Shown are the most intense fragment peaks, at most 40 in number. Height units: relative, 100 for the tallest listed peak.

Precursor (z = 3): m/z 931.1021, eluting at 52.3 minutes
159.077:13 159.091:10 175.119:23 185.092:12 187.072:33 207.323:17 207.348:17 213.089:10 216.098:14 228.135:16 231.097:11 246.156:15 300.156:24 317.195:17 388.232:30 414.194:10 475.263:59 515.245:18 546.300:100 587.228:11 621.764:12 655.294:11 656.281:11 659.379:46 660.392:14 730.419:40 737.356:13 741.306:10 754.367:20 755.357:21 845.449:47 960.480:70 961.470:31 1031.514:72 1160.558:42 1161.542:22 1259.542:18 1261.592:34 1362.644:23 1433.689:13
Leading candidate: DALNTGTVGDGEEVATTEADDAIASAAAR
Probability correct: 99%
PTMs: none
Precursor mass error: +1.9 ppm
Matched intensity: 82%
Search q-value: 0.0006
Stretches of unproven order: D1-A2, G6-E13
Marked peaks:
159.077 13 a2
159.091 10 n/a
175.119 23 y1
185.092 12 n/a
187.072 33 b2
207.323 17 n/a
207.348 17 n/a
213.089 10 internal TE-H2O
216.098 14 internal NT
228.135 16 internal LN
231.097 11 internal TE
246.156 15 y2
300.156 24 b3
317.195 17 y3
388.232 30 y4
414.194 10 b4
475.263 59 y5
515.245 18 b5
546.300 100 y6
587.228 11 n/a
621.764 12 n/a
655.294 11 n/a
656.281 11 n/a
659.379 46 y7
660.392 14 n/a
730.419 40 y8
737.356 13 n/a
741.306 10 n/a
754.367 20 b8-H2O
755.357 21 b8-NH3
845.449 47 y9
960.480 70 y10
961.470 31 n/a
1031.514 72 y11
1160.558 42 y12
1161.542 22 n/a
1259.542 18 b13
1261.592 34 y13
1362.644 23 y14
1433.689 13 y15

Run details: Enzymatic digestion was performed using trypsin. Instrument and fragmentation method: Q Exactive, HCD.